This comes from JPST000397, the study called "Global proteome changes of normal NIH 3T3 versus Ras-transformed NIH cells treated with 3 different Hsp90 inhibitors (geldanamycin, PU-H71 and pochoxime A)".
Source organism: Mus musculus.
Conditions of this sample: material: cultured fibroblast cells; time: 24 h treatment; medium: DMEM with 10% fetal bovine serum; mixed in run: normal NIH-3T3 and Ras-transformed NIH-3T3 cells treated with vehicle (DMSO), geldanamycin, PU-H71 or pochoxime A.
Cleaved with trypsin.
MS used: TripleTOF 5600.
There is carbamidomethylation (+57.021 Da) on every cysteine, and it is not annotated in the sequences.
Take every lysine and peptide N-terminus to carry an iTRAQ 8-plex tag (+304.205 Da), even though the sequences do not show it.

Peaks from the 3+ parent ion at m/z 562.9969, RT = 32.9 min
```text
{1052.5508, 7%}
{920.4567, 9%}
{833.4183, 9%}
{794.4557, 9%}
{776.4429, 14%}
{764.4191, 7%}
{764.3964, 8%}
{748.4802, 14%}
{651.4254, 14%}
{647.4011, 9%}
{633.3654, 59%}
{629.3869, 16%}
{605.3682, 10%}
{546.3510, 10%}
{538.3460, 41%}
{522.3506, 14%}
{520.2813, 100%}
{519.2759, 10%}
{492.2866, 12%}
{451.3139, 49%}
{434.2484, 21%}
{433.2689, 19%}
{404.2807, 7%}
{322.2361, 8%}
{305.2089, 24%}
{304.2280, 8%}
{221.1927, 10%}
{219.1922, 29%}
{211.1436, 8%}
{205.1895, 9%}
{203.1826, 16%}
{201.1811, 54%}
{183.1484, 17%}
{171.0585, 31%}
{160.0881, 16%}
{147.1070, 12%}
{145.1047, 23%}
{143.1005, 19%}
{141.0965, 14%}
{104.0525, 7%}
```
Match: QLTFEEIAK (99%)
PTMs: only the fixed ones; Monoisotopic mass: 1685.9813 Da; Backbone bonds with an ion: 7 of 8; Source protein: 26S proteasome non-ATPase regulatory subunit 13 (Psmd13, Q9WVJ2); Taxon: Mus musculus; Precursor neutral mass: 1685.969 Da; Order not shown by the fragments: none
Peak identities: 305.21: whole tag, 433.27: b1, 451.31: y1, 522.35: y2, 546.35: b2, 629.39: b3-H2O, 647.40: b3, 776.44: b4-H2O, 794.46: b4, 1052.55: b6